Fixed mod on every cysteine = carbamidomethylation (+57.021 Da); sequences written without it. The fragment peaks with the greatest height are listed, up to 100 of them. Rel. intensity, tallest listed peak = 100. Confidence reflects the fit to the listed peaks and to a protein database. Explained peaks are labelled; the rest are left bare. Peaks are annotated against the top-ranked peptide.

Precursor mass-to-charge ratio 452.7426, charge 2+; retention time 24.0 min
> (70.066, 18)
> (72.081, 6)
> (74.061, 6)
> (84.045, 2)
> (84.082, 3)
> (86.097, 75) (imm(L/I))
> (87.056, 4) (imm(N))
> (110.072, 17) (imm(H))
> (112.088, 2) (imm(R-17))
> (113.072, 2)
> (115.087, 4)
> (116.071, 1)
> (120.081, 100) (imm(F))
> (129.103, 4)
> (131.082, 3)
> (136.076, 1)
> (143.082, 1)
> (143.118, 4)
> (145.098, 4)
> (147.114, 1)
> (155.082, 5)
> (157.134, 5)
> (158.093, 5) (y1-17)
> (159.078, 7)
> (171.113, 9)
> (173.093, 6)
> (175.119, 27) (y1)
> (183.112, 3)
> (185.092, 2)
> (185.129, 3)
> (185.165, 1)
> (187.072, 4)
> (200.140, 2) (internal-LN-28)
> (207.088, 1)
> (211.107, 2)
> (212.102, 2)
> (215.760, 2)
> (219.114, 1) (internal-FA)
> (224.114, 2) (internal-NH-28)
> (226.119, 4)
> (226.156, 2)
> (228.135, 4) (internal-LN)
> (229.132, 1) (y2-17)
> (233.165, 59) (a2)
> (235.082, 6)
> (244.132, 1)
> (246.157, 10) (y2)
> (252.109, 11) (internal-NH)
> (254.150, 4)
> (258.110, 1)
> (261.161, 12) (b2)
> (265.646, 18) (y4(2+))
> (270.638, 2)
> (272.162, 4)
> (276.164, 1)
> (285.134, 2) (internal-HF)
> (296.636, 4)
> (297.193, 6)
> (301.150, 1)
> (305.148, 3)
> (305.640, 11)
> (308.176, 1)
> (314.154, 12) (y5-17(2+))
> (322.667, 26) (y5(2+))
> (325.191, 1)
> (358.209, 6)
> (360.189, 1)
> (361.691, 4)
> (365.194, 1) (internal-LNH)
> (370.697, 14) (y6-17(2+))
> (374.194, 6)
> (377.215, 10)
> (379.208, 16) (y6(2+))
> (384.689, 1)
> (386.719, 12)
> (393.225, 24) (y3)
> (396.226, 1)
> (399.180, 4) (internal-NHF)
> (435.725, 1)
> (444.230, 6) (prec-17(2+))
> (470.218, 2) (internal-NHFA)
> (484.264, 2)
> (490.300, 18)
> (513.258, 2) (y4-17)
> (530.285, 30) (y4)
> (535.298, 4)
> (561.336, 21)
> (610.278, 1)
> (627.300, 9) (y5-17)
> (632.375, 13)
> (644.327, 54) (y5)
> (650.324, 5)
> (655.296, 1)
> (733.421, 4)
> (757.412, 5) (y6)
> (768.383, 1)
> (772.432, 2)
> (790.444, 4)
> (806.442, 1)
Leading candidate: FLNHFAR
Reliability: very high, 99%
Mods: none
Elemental formula: C43H61N13O9
Theoretical neutral mass: 903.4715 Da
Explained intensity: 66%
Bonds covered: 6 of 6
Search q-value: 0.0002
Protein's organism: Frankia alni

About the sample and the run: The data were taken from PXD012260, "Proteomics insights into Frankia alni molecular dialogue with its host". Taxonomy: Frankia alni ACN14a. Experimental condition: strain: ACN14a. Enzyme: trypsin. What were the spectra measured on? Q Exactive.